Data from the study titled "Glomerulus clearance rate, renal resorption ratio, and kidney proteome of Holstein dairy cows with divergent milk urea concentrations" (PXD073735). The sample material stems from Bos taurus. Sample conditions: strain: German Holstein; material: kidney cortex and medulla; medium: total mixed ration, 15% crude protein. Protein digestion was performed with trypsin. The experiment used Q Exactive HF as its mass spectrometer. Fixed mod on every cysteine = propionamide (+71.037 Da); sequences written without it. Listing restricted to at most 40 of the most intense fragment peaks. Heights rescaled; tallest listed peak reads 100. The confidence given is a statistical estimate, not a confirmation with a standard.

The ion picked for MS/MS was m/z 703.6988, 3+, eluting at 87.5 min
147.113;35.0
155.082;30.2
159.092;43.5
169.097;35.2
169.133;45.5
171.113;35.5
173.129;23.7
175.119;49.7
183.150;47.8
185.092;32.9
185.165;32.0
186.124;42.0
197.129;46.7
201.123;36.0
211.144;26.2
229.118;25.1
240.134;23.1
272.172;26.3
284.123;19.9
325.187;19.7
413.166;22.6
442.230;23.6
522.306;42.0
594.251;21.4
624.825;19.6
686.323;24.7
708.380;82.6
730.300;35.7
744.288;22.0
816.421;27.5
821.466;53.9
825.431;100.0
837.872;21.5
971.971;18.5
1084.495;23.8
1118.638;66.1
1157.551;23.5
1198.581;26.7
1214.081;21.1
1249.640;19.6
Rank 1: GSLTTPPCYPTVLWTVFR
Confidence: 90%
Close rivals: nothing close
Mods: only the fixed ones
Formula: C99H149N23O26S
Error: -0.9 ppm
Explained intensity: 37%
Protein: Carbonic anhydrase (CA12, F1MPL2)
Residues: 223-240
Neutral mass: 2108.075 Da
Identified fragments: W immonium 159.092, y1 175.119, b3-H2O 240.134, b5-H2O 442.230, y4 522.306, y5 708.380, y13-H2O++ 816.421, y6 821.466, y13++ 825.431, y9 1118.638